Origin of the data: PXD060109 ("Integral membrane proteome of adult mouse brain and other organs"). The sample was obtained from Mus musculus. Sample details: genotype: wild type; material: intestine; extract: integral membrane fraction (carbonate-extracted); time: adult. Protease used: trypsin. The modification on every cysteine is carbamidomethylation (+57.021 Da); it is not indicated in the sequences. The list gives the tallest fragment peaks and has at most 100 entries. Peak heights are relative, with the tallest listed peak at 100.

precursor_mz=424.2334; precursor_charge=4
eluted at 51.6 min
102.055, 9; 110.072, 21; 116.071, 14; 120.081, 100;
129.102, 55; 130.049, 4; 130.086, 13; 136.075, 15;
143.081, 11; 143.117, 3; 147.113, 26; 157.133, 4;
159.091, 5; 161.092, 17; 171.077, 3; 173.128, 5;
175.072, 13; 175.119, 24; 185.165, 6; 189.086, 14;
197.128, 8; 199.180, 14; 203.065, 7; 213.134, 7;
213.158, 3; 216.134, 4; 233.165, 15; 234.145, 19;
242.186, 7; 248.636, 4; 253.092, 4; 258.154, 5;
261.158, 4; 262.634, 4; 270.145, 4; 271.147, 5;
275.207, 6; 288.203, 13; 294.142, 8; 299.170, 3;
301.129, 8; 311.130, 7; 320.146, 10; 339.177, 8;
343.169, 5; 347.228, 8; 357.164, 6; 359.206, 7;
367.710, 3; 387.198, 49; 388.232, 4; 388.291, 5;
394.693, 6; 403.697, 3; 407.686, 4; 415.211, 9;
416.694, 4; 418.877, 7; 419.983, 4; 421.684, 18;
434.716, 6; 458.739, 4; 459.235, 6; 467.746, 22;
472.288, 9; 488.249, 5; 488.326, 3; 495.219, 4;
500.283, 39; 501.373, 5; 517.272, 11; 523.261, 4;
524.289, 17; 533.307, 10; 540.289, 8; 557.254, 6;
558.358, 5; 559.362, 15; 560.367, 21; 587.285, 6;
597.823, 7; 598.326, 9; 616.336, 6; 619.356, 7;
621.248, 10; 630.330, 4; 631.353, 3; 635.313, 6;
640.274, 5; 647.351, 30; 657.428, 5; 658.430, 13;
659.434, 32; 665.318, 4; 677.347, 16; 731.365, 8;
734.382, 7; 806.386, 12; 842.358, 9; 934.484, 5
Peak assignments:
175.119 y(1) +R
288.203 y(2) +L
213.134 y(3)(2+) +H
540.289 y(4) +D
677.347 y(5) +H
339.177 y(5)(2+)
806.386 y(6) +E
403.697 y(6)(2+)
934.484 y(7) +K
467.746 y(7)(2+)
524.289 y(8)(2+) +L
597.823 y(9)(2+) +F
258.154 b(2) +RT
387.198 b(3) +E
500.283 b(4) +L
647.351 b(5) +F
523.261 y(4)-17
394.693 y(6)-18(2+)
458.739 y(7)-18(2+)
459.235 y(7)-17(2+)
630.330 b(5)-17
359.206 a(3)
472.288 a(4)
619.356 a(5)
102.055 imm. E
110.072 imm. H
120.081 imm. F
598.326 y(9)(2+) 13C
Top candidate: RTELFLKEHDHLR
Conf.: almost certain, 99%
Modified residues: none; Formula: C75H120N24O21; Calculated monoisotopic mass: 1692.9060 Da; Precursor error: -0.9 ppm; Protein match: Golgi SNAP receptor complex member 1 (Gosr1, O88630); Location: 159-171; Organism: Mus musculus; Residues the ladder does not order: R1-T2